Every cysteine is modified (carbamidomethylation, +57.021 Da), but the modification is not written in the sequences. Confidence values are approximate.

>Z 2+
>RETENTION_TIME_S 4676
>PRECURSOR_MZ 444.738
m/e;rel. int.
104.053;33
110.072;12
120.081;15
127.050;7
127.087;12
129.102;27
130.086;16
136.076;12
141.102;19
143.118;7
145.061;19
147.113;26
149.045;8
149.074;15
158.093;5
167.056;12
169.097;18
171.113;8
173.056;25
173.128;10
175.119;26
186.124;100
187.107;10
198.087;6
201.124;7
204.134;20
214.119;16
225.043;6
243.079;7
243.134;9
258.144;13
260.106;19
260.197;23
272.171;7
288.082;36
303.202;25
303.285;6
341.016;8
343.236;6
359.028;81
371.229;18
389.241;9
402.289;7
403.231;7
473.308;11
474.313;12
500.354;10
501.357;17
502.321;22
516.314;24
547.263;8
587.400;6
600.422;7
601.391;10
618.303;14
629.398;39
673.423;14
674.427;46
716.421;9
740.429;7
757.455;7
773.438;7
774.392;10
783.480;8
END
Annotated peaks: [(129.10, "y1-H2O+"), (130.09, "y1-NH3+"), (145.06, "a2+"), (147.11, "y1+"), (173.06, "b2+"), (260.20, "y2+"), (288.08, "b3+"), (371.23, "y3-H2O+"), (389.24, "y3+"), (502.32, "y4+"), (601.39, "y5+"), (716.42, "y6+"), (773.44, "y7+")]
Proposed peptide: N(+0.98)GDVIELK - 0.99
Monoisotopic mass: 887.4600 Da
Matched intensity: 23%
Bonds covered: 7 of 7
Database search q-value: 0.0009
Taxon: Homo sapiens
Measured neutral mass: 887.461 Da
Residues the ladder does not order: none

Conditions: Origin (species): Homo sapiens. Experimental condition: material: brain tissue; clinical group: idiopathic Parkinson's disease. enzyme=trypsin. Spectra were acquired by HCD fragmentation; the instrument was Q Exactive HF.